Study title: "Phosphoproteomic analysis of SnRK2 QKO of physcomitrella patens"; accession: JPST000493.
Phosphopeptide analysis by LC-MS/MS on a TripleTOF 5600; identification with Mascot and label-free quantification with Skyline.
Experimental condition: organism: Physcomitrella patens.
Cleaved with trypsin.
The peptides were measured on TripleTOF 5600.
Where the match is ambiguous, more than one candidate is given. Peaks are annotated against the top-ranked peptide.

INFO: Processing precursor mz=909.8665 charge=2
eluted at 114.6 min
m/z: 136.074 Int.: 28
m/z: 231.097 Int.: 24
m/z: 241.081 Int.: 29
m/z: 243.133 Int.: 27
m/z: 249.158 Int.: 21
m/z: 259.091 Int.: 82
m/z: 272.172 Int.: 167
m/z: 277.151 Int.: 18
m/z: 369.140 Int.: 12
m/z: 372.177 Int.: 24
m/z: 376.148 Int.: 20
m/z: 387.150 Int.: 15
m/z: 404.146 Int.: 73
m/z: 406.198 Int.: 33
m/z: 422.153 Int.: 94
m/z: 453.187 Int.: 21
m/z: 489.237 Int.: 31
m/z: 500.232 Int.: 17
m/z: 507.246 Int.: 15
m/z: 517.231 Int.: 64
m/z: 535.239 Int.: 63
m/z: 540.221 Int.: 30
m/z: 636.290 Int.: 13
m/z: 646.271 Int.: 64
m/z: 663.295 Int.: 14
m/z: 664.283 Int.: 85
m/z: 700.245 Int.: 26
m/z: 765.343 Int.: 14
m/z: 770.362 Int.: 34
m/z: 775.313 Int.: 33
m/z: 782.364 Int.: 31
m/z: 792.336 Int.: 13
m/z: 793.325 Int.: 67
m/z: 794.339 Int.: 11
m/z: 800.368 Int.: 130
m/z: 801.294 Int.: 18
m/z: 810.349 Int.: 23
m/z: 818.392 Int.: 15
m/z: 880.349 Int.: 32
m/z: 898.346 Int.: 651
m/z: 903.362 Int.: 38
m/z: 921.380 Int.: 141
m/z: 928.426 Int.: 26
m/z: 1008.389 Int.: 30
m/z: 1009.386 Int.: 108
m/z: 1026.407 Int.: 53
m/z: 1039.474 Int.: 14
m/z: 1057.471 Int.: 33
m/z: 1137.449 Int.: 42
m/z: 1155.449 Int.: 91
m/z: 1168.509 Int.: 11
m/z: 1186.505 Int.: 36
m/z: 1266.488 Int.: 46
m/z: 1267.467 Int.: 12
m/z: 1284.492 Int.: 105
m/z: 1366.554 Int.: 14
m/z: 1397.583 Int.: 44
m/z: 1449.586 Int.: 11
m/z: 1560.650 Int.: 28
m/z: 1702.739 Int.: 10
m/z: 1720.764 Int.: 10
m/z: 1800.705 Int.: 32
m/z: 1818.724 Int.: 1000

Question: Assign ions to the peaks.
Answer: 272.172 y(2), 453.187 y(3), 540.221 y(4), 700.245 y(5), 801.294 y(6), 898.346 y(7), 1026.407 y(8), 1155.449 y(9), 1284.492 y(10), 1397.583 y(11), 1560.650 y(12), 259.091 b(2), 422.153 b(3), 535.239 b(4), 664.283 b(5), 793.325 b(6), 921.380 b(7), 1366.554 b(11), 800.368 y(7)-H3PO4, 880.349 y(7)-H2O, 928.426 y(8)-H3PO4, 1008.389 y(8)-H2O, 1009.386 y(8)-NH3, 1057.471 y(9)-H3PO4, 1137.449 y(9)-H2O, 1186.505 y(10)-H3PO4, 1266.488 y(10)-H2O, 1267.467 y(10)-NH3, 241.081 b(2)-H2O, 404.146 b(3)-H2O, 517.231 b(4)-H2O, 646.271 b(5)-H2O, 775.313 b(6)-H2O, 903.362 b(7)-H2O, 1449.586 b(12)-H3PO4, 231.097 a(2), 507.246 a(4), 636.290 a(5), 1818.724 p, 243.133 internal LE, 369.140 internal EEQ-H2O, 372.177 internal LEE, 387.150 internal EEQ, 406.198 internal EYL, 500.232 internal LEEQ, 136.074 Y immonium

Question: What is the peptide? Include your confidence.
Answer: EEYLEEQPTC(+57.02)ST(+79.97)PR
Probability: 0.98